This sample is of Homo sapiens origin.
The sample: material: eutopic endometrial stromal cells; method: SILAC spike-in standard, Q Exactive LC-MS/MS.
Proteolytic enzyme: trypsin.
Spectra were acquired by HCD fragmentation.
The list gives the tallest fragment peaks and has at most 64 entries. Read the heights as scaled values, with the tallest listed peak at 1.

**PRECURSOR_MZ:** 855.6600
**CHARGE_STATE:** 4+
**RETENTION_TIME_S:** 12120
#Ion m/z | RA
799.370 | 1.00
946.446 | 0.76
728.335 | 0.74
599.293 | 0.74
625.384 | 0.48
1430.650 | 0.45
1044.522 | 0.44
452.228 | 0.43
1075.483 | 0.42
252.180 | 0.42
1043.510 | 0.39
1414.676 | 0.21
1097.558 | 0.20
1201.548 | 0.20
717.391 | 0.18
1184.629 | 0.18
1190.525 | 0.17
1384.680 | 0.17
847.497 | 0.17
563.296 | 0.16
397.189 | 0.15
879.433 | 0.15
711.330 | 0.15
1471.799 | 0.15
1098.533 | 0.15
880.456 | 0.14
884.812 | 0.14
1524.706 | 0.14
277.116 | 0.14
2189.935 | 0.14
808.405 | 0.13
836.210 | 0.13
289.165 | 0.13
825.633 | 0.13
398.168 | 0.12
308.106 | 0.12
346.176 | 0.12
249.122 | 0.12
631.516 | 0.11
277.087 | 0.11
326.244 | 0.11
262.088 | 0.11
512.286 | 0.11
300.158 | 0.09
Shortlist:
  DLYDDKDGLRKEELNAISGPNEFAEFYNR isolated at M+1 (80%)
  DLYDDKDGLRKEELNAISGPN[Deamidated]EFAEFYNR (5%)
From protein: Splicing factor 3A subunit 3 (SF3A3, Q12874); Location: 59-87; Taxon: Homo sapiens; Precursor neutral mass: 3418.611 Da (M+1 peak)
Fragment assignments (best match): 799.370 = y6, 946.446 = y7, 728.335 = y5, 599.293 = y4, 1430.650 = y12, 452.228 = y3, 1075.483 = y8, 277.116 = int EF, 289.165 = y2, 398.168 = int GPNE, 249.122 = int EF-28